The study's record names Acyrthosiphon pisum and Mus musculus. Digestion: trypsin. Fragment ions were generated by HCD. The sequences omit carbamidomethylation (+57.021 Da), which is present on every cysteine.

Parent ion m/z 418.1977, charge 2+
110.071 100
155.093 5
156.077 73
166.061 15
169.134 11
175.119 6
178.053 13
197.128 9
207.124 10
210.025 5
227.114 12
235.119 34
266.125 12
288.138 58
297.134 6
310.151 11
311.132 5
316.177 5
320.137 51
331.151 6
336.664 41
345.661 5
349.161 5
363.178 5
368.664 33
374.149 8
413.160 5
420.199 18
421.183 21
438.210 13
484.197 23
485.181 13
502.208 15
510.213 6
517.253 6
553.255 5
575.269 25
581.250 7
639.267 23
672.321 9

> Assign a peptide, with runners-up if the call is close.
VPHQM(+15.99)AH
Reliability: secure, 99%
Other possibilities: none close

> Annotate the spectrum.
y(1) = 156.077, y(2) = 227.114, y(3) = 374.149, y(4) = 502.208, y(5) = 639.267, y(5)²⁺ = 320.137, y(6)²⁺ = 368.664, b(2) = 197.128, y(3)-CH4SO = 310.151, y(4)-CH4SO = 438.210, y(4)-H2O = 484.197, y(4)-NH3 = 485.181, y(5)-CH4SO = 575.269, y(5)-CH4SO²⁺ = 288.138, y(6)-CH4SO = 672.321, y(6)-CH4SO²⁺ = 336.664, b(3)-H2O = 316.177, a(2) = 169.134, internal PH-CO = 207.124, internal PH = 235.119, internal HQ = 266.125, internal PHQ = 363.178, internal HQM(+15.99) = 413.160, internal PHQM(+15.99) = 510.213, internal PHQM(+15.99)A = 581.250, Imm-H = 110.071

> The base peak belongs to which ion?
m/z 110.071, ion Imm-H, the immonium ion of histidine.

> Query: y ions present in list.
y1, y2, y3, y4, y5 and y6.

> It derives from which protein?
Cytochrome c oxidase subunit 5B, mitochondrial (Cox5b, P19536, Mus musculus), residues 122 to 128 (not unique: other genes encoding it, 1).

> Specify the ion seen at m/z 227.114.
m/z 227.114 = y(2); the last 2 residues (AH), charge 1+.